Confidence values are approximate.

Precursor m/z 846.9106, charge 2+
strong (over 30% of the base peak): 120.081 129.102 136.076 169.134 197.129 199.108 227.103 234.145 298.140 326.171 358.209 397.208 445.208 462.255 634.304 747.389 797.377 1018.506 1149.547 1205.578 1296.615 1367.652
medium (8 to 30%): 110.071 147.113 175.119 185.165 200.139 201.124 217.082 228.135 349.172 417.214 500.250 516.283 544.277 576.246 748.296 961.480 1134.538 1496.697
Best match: VPEAFMGDVIGDLN[Deamidated]SK
Estimated probability: 99%
PTMs: deamidation on N14
Theoretical neutral mass: 1691.8076 Da
Precursor error: -0.6 ppm
Explained intensity: 79%
Protein match: Elongation factor G (GQ588_08695, A0A857DHC2)
Position in protein: 572-587
Protein's organism: Dehalobacter restrictus
Precursor neutral mass: 1691.807 Da
Ion assignments:
1018.506,y10
298.140,PEA internal
1149.547,y11
634.304,y6
227.103,PE internal
234.145,y2
1296.615,y12
445.208,PEAF internal
197.129,b2
169.134,a2
120.081,imm. F
747.389,y7
1367.652,y13
326.171,b3
397.208,b4
199.108,PE-CO internal
129.102,y1-H2O
797.377,y15++
462.255,y4
147.113,y1
516.283,a5
1496.697,y14
349.172,y3
544.277,b5
576.246,PEAFM internal
961.480,y9

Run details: Sample: Dehalobacter restrictus. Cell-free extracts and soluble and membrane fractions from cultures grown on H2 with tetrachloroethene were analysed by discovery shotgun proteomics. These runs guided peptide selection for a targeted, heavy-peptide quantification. Sonication lysis, ultracentrifugation into soluble and membrane fractions, RapiGest, reduction/alkylation, Trypsin/LysC digestion, C18 stage tip; nanoLC C18 150 min gradient on Orbitrap Exploris 480, DDA top10 HCD. The digesting enzyme was trypsin. Instrument = Orbitrap Exploris 480; fragmentation = HCD.